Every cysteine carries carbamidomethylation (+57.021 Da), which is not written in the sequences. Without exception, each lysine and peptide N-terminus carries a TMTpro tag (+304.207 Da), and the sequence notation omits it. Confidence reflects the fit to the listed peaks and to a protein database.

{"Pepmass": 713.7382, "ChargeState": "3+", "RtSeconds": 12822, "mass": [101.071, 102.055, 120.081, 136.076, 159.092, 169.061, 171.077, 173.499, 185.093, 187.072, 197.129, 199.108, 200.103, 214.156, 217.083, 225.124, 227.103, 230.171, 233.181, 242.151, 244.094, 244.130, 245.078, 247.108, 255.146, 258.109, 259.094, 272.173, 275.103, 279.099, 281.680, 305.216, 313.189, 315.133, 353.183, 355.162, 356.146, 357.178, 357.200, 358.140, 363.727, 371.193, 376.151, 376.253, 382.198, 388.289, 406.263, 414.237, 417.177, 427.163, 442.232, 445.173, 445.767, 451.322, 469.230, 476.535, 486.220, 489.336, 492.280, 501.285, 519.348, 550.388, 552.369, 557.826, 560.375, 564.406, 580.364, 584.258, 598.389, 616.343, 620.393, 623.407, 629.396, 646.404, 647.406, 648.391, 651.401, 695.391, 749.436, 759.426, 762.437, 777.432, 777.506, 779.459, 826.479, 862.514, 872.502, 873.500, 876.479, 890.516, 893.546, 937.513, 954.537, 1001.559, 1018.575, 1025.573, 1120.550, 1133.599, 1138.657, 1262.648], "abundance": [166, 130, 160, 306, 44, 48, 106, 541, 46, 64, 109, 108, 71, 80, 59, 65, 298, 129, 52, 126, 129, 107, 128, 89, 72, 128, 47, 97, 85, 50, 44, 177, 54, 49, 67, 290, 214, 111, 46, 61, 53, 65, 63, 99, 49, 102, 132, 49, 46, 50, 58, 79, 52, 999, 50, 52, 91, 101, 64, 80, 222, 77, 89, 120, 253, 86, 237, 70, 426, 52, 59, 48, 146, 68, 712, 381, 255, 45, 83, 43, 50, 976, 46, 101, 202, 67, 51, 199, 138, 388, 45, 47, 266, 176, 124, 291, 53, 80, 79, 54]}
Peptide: ALASPEQLAQLPSSGLPR
Reliability: 99%
Elemental formula: C88[13C]7H160N24[15N]2O29
Calculated monoisotopic mass: 2138.2020 Da
Precursor mass error: -4.3 ppm
Ion assignments: 101.071 Q immonium; 102.055 E immonium; 255.146 y2-NH3; 272.173 y2; 305.216 whole tag; 313.189 internal-QLA; 353.183 internal-EQL-H2O; 355.162 internal-PEQ; 357.200 y7^2; 371.193 internal-EQL; 376.253 b1; 442.232 internal-EQLA; 489.336 b2; 560.375 b3; 616.343 y6; 629.396 b4-H2O; 647.406 b4; 695.391 y7-H2O; 826.479 y8; 873.500 b6; 937.513 y9-NH3; 954.537 y9; 1001.559 b7; 1025.573 y10; 1138.657 y11

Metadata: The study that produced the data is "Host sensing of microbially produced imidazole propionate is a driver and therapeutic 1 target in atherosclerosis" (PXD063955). This sample is of Mus musculus origin. The proteins were cleaved with trypsin. Data were collected with HCD fragmentation on Orbitrap Fusion.